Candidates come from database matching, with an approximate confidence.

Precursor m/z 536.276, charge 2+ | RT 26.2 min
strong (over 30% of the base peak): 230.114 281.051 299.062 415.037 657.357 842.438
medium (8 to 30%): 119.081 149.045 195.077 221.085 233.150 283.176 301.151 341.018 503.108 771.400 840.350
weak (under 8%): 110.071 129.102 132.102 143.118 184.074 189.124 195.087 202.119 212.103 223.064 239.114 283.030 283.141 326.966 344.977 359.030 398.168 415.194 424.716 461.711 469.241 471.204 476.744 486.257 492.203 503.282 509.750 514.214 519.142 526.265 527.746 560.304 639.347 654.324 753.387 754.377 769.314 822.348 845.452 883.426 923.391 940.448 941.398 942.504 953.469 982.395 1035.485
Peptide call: TQANPGKGEGL [99%]
Calculated monoisotopic mass: 1070.5356 Da | Explained intensity: 44% | From protein: Rho GTPase-activating protein 30 (ARHGAP30, Q7Z6I6) | Location: 1091-1101 | Taxon: Homo sapiens | Precursor neutral mass: 1070.537 Da | Residues whose order the peaks leave open: T1-Q2, K7-E9
Peak labels:
132.10  y1
189.12  y2
202.12  a2
212.10  b2-H2O
230.11  b2
283.14  b3-H2O
283.18  PGK internal
301.15  b3
398.17  b4-NH3
415.19  b4
469.24  PGKGE internal
476.74  y10-H2O 2+
486.26  y5-NH3
503.28  y5
526.27  PGKGEG internal
560.30  y6
639.35  y7-H2O
657.36  y7
753.39  y8-H2O
771.40  y8
842.44  y9
883.43  b9
940.45  b10
953.47  y10-NH3

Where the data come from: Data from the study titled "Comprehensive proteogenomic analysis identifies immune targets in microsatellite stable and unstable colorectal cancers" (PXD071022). Organism of origin: Homo sapiens. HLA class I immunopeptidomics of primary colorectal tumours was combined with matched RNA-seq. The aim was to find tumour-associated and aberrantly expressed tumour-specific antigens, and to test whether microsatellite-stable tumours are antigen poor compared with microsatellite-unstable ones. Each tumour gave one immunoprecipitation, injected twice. Recorded for this sample: material: primary tumor tissue (colon); clinical group: colorectal adenocarcinoma; extract: HLA class I peptides (W6/32 immunoprecipitation). Protease digestion: not performed. MS instrument: Orbitrap Ascend.